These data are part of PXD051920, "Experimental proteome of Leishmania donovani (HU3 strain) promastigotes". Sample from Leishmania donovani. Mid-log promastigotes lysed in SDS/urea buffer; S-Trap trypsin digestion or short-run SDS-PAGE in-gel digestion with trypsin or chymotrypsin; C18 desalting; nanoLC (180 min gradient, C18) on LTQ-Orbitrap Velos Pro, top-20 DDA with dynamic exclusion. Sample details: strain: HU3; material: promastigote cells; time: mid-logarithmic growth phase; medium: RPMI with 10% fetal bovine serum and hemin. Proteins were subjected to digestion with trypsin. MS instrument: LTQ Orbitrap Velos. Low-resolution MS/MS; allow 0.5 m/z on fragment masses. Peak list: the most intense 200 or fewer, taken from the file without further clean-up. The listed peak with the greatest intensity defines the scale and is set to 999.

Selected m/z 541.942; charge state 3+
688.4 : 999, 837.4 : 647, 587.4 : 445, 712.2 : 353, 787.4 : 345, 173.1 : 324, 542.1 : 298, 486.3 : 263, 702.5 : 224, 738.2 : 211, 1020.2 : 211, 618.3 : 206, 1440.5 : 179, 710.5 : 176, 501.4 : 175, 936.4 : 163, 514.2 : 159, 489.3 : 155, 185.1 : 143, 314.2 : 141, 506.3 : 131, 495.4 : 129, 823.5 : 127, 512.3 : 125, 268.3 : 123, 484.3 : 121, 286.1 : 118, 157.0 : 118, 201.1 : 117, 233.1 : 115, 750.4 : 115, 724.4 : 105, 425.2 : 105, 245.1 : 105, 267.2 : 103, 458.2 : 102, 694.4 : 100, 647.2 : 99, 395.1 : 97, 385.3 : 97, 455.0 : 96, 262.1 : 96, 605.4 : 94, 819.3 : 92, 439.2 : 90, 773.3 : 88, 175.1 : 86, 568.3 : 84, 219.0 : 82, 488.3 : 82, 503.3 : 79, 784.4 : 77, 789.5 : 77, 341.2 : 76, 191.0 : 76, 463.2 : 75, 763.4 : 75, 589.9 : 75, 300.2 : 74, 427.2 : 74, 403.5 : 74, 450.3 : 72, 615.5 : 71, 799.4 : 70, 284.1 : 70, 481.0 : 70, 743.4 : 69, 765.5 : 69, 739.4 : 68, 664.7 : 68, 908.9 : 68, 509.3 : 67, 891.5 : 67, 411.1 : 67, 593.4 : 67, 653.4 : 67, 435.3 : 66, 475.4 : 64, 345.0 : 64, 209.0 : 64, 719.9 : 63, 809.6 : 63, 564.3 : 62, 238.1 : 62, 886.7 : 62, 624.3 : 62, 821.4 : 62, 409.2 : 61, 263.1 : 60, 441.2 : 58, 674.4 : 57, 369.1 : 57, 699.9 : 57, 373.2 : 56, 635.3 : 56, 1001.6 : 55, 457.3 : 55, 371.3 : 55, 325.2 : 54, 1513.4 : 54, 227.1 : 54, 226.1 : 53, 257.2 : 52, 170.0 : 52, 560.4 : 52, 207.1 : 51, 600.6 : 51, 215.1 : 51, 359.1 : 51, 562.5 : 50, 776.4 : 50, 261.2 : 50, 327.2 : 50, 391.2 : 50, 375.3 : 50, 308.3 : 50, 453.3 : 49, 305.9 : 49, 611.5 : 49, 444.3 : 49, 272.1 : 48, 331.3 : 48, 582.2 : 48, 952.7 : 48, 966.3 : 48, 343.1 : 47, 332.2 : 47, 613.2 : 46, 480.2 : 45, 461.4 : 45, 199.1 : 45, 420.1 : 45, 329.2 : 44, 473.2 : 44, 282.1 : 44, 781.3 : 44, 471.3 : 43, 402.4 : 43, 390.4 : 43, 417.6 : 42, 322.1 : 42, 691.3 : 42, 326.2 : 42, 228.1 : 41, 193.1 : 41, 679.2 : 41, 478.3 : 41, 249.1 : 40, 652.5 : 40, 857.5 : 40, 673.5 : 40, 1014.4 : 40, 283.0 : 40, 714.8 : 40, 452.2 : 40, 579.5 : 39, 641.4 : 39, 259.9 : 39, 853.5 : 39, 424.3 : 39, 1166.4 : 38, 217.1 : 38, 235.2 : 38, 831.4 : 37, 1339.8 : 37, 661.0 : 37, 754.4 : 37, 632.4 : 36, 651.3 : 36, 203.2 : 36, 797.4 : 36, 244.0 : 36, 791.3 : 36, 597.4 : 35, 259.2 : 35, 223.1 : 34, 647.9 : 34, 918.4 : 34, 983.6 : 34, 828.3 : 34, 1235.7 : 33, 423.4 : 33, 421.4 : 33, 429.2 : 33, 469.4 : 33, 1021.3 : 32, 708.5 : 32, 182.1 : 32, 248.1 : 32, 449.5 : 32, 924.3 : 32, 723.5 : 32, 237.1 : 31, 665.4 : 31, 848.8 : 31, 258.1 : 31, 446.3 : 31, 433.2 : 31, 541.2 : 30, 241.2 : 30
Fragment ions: y(2) 284.1, y(3) 385.3, y(4) 486.3, y(5) 587.4, y(6) 688.4, y(7) 787.4, y(9) 1001.6, y(9)++ 501.4, y(11) 1235.7, y(11)++ 618.3, y(12)++ 647.2, b(2) 185.1, b(7) 738.2, b(8) 837.4, b(9) 936.4, y(2)-NH3 267.2, b(3)-H2O 314.2, a(2) 157.0
Ranking: {"SPFGYADVVTTTTHK": "secure"}
Theoretical neutral mass: 1622.7940 Da; Explained intensity: 26%; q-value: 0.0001; Measured neutral mass: 1622.804 Da; Stretches of unproven order: S1-P2, Y5-A6, H14-K15